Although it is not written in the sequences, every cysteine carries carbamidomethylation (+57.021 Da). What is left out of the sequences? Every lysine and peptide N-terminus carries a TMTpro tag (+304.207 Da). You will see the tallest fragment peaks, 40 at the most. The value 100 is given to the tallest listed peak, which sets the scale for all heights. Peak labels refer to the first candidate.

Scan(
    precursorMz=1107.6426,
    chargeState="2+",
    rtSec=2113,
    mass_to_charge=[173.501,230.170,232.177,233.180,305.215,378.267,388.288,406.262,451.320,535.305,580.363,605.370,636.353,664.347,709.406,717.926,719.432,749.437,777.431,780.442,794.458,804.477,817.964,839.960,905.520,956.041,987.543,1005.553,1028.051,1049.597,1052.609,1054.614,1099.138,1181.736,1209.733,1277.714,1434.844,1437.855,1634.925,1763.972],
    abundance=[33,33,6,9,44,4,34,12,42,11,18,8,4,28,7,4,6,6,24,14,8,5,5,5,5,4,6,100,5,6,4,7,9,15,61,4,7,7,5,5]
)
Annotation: y1 (451.320), y2 (580.363), y3 (709.406), y4 (780.442), y6 (1005.553), y7 (1437.855), y7++ (719.432), b1 (406.262), b2 (535.305), b3 (664.347), b4 (777.431), b5 (1209.733), b5++ (605.370), b7 (1434.844), b7++ (717.926), b9 (1634.925), b9++ (817.964), b10 (1763.972), y6-H2O (987.543), a1 (378.267), a3 (636.353), a4 (749.437), a5 (1181.736), parent-NH3++ (1099.138), EELK internal (804.477), cleaved tag (305.215)
Candidates:
1) TEELKPQAEEK: very strong
Chemical formula: C79[13C]21H167N17[15N]6O31; Monoisotopic mass: 2213.2725 Da; Matched intensity: 74%

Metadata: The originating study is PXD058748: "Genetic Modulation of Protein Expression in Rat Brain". The sample was obtained from Rattus norvegicus. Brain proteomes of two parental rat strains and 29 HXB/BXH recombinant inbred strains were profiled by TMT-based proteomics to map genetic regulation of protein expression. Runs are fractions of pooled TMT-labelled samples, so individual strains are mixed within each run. Sample details: material: whole brain. The peptides come from proteins digested with trypsin. Instrument and fragmentation method: Orbitrap Fusion, HCD.